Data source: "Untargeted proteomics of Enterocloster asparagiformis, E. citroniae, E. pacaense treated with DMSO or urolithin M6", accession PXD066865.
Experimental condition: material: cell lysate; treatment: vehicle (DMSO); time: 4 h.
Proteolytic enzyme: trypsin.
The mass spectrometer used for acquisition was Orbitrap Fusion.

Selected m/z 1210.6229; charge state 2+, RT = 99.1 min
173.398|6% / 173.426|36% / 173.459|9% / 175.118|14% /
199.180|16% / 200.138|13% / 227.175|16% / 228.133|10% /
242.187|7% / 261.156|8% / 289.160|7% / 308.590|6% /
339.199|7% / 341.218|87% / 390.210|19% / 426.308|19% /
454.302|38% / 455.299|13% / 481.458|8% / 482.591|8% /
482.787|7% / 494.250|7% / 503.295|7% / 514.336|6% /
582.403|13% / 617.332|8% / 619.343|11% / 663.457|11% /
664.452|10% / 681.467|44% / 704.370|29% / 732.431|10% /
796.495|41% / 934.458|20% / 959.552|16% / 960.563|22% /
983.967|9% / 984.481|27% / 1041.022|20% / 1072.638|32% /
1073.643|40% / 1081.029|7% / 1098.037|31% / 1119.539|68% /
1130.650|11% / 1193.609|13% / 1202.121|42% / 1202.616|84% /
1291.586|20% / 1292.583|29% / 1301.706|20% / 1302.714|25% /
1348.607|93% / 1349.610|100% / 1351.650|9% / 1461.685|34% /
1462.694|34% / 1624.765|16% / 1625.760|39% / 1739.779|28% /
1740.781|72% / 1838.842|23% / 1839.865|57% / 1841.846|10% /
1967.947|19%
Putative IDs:
1) LLNLKVDYIGGDGQTESNITNR (confidence 0.99)
Theoretical neutral mass: 2419.2343 Da
Share of listed intensity explained: 71%
Cleavages seen: 17 of 21
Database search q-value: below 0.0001
Protein match: Sugar-binding protein (WMQ36_28055, A0ABV1DFM2)
Organism: Enterocloster hominis
Observed mass: 2419.231 Da
Order taken from the database: G11-D12, G13-Q14, T15-E16
Peak labels: y1 175.118; y2 289.160; y3 390.210; y4 503.295; y5 617.332; y6 704.370; y8 934.458; y10 1119.539; y12 1291.586; y13 1348.607; y14 1461.685; y15 1624.765; y16 1739.779; y17 1838.842; y18 2+ 983.967; b2 227.175; b3 341.218; b4 454.302; b5 582.403; b6 681.467; b7 796.495; b8 959.552; b9 1072.638; b12 1301.706; b6-H2O 663.457; b6-NH3 664.452; a2 199.180; a4 426.308; prec-NH3 2+ 1202.121; internal LN-CO 200.138; internal LN 228.133; internal LK 242.187; internal NLKV 455.299; b9 iso1 1073.643; prec-NH3 2+ iso1 1202.616; y12 iso1 1292.583; b12 iso1 1302.714; y13 iso1 1349.610; y14 iso1 1462.694